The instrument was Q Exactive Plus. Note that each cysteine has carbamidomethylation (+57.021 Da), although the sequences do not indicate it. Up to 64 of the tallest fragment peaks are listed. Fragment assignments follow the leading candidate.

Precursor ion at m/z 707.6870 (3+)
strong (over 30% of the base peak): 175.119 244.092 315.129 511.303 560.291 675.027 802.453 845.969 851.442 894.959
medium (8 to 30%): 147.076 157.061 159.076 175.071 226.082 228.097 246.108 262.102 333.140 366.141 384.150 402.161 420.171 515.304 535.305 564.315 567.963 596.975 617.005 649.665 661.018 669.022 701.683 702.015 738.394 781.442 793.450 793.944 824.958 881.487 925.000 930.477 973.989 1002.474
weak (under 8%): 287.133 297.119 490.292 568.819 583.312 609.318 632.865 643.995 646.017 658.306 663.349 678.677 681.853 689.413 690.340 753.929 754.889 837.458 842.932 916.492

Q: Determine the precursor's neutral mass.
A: That works out to 2120.039 Da: (m/z − 1.00728) × 3.

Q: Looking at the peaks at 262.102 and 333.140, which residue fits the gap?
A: That is a gap of 71.038, so it matches alanine (A) (residue mass 71.037).

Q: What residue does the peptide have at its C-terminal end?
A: R, that is, arginine.

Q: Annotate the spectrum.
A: y1+ +R 175.119 | y4+ +PSR 515.304 | y9++ 560.291 | y11++ +KD 681.853 | y12++ +L 738.394 | y14++ +PE 851.442 | y15++ +S 894.959 | y16++ +A 930.477 | y17+++ +S 649.665 | y18+++ +S 678.677 | b2+ +SS 175.071 | b3+ +S 262.102 | b4+ +A 333.140 | b5+ +S 420.171 | b10+ 1002.474 | y9-H3PO4++ 511.303 | y10-H3PO4++ 568.819 | y11-H3PO4++ 632.865 | y13-H3PO4++ 753.929 | y14-H3PO4++ 802.453 | y14-NH3++ 842.932 | y15-H3PO4++ 845.969 | y16-H3PO4++ 881.487 | b2-H2O+ 157.061 | b3-H2O+ 244.092 | b4-H2O+ 315.129 | b5-H2O+ 402.161 | b15-H3PO4++ 754.889 | a2+ 147.076 | p-H3PO4+++ 675.027 | p-H2O+++ 701.683 | p-NH3+++ 702.015 | int. SA 159.076 | int. SSA-H2O 228.097 | int. SSA 246.108 | int. PELKD 583.312

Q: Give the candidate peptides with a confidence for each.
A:
#1 SSSASPELKDGLPRT(ph)PSRR | fairly confident, 90%
#2 SSSASPELKDGLPRTPS(ph)RR | doubtful, 5%